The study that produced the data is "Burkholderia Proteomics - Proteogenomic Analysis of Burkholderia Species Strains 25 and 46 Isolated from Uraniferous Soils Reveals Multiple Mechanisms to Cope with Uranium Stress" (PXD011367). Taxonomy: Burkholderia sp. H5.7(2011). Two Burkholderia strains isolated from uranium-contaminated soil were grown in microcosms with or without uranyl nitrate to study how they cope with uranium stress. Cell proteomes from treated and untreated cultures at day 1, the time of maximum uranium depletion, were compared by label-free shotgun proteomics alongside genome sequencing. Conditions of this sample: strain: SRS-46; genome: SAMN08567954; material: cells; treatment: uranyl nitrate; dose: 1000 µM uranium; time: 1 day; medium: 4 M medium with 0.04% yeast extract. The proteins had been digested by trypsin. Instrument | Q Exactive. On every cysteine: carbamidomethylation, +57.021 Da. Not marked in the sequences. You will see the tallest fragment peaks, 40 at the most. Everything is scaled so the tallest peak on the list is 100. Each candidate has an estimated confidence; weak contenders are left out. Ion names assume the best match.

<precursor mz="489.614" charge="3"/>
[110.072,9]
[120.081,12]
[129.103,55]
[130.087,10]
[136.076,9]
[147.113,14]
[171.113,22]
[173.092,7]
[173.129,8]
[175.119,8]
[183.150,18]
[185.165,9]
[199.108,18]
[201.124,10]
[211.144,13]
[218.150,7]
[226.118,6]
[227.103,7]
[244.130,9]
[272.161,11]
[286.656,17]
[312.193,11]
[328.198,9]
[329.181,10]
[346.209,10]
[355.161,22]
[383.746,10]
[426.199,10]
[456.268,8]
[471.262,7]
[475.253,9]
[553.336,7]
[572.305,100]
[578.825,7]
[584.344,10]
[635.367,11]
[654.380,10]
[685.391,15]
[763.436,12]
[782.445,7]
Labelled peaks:
147.113 → y1 +K
218.150 → y2 +A
346.209 → y3 +Q
475.253 → y4 +E
572.305 → y5 +P
286.656 → y5^2
685.391 → y6 +I
199.108 → b2 +TP
312.193 → b3 +L
654.380 → b6 +VDK
782.445 → b7 +Q
129.103 → y1-H2O
130.087 → y1-NH3
201.124 → y2-NH3
328.198 → y3-H2O
329.181 → y3-NH3
171.113 → a2
183.150 → internal PL-CO
211.144 → internal PL
227.103 → internal PE
244.130 → internal DK
355.161 → internal PEQ
426.199 → internal PEQA
553.336 → internal PLVDK
Interpretation: TPLVDKQIPEQAK
Probability correct: 0.99
Alternatives: none close
Mods: none | Molecular formula: C65H111N17O21 | Calculated mass: 1465.8140 Da | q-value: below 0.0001 | Order taken from the database: T1-P2, V4-K6